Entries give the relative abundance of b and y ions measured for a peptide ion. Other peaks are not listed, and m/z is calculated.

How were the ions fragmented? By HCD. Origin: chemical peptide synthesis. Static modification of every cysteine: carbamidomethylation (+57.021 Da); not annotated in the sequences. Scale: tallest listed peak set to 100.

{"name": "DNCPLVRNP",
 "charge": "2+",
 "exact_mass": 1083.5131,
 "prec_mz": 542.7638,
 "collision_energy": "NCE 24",
 "m_z": [116.07,230.08,230.11,348.21,386.21,390.11,428.23,598.37,600.24,695.42,699.31,855.45,969.46],
 "rel_int": [15,18,3,8,31,37,37,5,4,100,5,13,10],
 "ann": ["y1","b2","y2","y6 2+","y3","b3","y7 2+","y5","b5","y6","b6","y7","b8"]}

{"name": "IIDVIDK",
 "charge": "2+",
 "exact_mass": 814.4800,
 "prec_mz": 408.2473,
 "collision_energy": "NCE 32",
 "m_z": [147.11,227.18,262.14,342.20,375.22,441.27,474.29,589.32,702.40],
 "rel_int": [28,13,100,6,49,2,20,55,26],
 "ann": ["y1","b2","y2","b3","y3","b4","y4","y5","y6"]}

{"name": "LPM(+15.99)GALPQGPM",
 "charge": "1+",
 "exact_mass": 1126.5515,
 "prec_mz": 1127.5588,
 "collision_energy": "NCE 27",
 "m_z": [247.11,304.13,432.19,486.24,529.24,599.32,642.33,770.39,824.43,881.45,917.42,1014.47],
 "rel_int": [2,2,2,22,100,48,12,2,10,11,3,4],
 "ann": ["y2","y3","y4","b5","y5","b6","y6","y8","b8","b9","y9","y10"]}

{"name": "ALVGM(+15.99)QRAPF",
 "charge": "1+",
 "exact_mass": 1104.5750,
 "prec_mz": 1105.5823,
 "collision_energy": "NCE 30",
 "m_z": [185.13,263.14,341.22,488.25,490.28,616.31,618.34,772.41,843.45],
 "rel_int": [20,39,24,24,24,27,100,78,56],
 "ann": ["b2","y2","b4","b5","y4","b6","y5","b7","b8"]}

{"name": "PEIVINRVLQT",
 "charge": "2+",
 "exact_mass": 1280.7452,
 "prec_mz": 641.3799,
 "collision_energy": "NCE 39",
 "m_z": [120.07,227.10,248.12,340.19,411.75,439.26,461.28,616.38,730.42,822.48,843.50,921.55,942.57,1034.64,1055.66,1184.70],
 "rel_int": [2,100,2,28,6,5,1,3,11,5,23,2,26,2,21,11],
 "ann": ["y1","b2","y2","b3","b7 2+","b4","b8 2+","y5","y6","b7","y7","b8","y8","b9","y9","y10"]}

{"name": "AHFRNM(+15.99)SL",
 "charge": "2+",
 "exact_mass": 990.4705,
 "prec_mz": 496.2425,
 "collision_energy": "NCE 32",
 "m_z": [110.07,132.10,209.10,219.13,313.66,356.17,387.18,430.70,460.72,512.27,626.32,636.31,773.35,783.38,860.38,920.44],
 "rel_int": [23,7,100,7,4,8,13,15,51,3,8,13,3,80,3,4],
 "ann": ["H immonium","y1","b2","y2","b5 2+","b3","b6 2+","b7 2+","y7 2+","b4","b5","y5","b6","y6","b7","y7"]}

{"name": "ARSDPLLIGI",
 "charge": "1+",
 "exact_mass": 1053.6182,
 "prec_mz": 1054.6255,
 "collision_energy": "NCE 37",
 "m_z": [228.15,315.18,430.20,640.34,753.43,866.51,923.53],
 "rel_int": [6,5,100,1,3,1,2],
 "ann": ["b2","b3","b4","b6","b7","b8","b9"]}